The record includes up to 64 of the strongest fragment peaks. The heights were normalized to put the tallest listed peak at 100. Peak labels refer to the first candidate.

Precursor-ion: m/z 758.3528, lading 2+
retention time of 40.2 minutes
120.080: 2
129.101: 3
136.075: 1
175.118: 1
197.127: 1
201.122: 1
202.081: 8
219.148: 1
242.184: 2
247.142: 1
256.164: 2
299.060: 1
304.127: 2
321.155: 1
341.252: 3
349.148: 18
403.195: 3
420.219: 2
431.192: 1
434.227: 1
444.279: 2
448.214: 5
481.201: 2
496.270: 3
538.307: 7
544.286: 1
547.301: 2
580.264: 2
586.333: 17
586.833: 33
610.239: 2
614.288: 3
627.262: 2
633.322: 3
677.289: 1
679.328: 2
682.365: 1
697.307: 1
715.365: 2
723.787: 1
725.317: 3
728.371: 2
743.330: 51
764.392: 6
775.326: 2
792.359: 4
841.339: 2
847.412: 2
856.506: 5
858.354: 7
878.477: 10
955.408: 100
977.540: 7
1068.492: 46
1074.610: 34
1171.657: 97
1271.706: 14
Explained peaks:
| m/z | ion |
|---|---|
| 120.080 | imm(F) |
| 136.075 | imm(Y) |
| 202.081 | b2 |
| 219.148 | internal-FV-CO |
| 247.142 | internal-FV |
| 321.155 | a3 |
| 349.148 | b3 |
| 420.219 | a4 |
| 431.192 | b4-NH3 |
| 448.214 | b4 |
| 614.288 | y4 |
| 725.317 | y5-H2O |
| 743.330 | y5 |
| 858.354 | y6 |
| 955.408 | y7 |
| 1068.492 | y8 |
Candidate peptides:
* SNFVIPDEREFY - 99%
Elemental formula: C70H98N16O22
Monoisotopic mass: 1514.7042 Da
Precursor error: -8.6 ppm
Intensity explained: 47%
Observed mass: 1514.691 Da

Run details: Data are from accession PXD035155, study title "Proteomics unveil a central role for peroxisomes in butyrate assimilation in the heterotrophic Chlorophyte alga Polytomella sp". The sample derives from Polytomella sp. SAG 198.80. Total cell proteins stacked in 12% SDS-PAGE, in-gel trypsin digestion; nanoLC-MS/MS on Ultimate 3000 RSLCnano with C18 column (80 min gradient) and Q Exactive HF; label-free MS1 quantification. Experimental condition: strain: SAG 198.80; material: cells; medium: HAP medium with acetate (1 gC/L); time: exponential growth phase. Enzymatic digestion was performed using trypsin. Analysis was carried out on Q Exactive HF.